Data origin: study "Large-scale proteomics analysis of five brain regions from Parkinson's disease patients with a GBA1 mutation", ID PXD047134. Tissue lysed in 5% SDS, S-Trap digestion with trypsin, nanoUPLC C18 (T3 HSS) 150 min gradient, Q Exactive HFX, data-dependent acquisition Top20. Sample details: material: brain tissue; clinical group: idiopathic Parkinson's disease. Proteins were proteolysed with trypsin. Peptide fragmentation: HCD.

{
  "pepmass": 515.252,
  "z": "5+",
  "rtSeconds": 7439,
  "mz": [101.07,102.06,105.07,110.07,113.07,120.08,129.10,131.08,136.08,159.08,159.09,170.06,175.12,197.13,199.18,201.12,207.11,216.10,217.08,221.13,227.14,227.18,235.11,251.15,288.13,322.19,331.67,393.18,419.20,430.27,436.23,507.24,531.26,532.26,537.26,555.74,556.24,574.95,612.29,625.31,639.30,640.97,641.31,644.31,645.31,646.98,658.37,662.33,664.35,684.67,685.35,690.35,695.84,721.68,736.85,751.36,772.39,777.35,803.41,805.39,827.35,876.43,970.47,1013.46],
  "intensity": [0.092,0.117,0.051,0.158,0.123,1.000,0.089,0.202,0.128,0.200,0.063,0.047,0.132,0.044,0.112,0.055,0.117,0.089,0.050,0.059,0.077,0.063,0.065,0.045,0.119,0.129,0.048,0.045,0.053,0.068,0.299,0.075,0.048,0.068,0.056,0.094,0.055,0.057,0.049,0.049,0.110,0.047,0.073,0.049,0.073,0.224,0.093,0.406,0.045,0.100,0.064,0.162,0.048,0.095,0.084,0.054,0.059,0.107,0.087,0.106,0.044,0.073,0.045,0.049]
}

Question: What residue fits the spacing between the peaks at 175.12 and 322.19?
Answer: Observed difference: 147.07. Matching residue: phenylalanine (F). Residue mass: 147.07.

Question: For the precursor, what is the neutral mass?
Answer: By the relation M = (m/z − 1.00728) × 5, M is 2571.224 Da.

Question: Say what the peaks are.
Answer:
175.12,y(1)
322.19,y(2)
436.23,y(3)
662.33,y(5)
331.67,y(5)^2+
777.35,y(6)
876.43,y(7)
507.24,y(8)^2+
685.35,y(11)^2+
736.85,y(12)^2+
805.39,y(13)^2+
537.26,y(13)^3+
574.95,y(14)^3+
646.98,y(16)^3+
684.67,y(17)^3+
159.08,b(2)
393.18,b(4)
419.20,y(3)-NH3
644.31,y(5)-H2O
645.31,y(5)-NH3
288.13,b(3)-H2O
131.08,a(2)
201.12,int. LS
207.11,int. FS-CO
216.10,int. SQ
235.11,int. FS
251.15,int. LH
101.07,imm. Q
102.06,imm. E
110.07,imm. H
120.08,imm. F

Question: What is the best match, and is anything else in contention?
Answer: GTFSQLSELHCDKLHVDPENFR - 0.99

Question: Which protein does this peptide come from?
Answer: Hemoglobin subunit delta (HBD, P02042), residues 84 to 105.

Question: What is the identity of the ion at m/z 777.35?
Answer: m/z 777.35 is assigned as y(6), that is, the last 6 residues (DPENFR), charge 1+.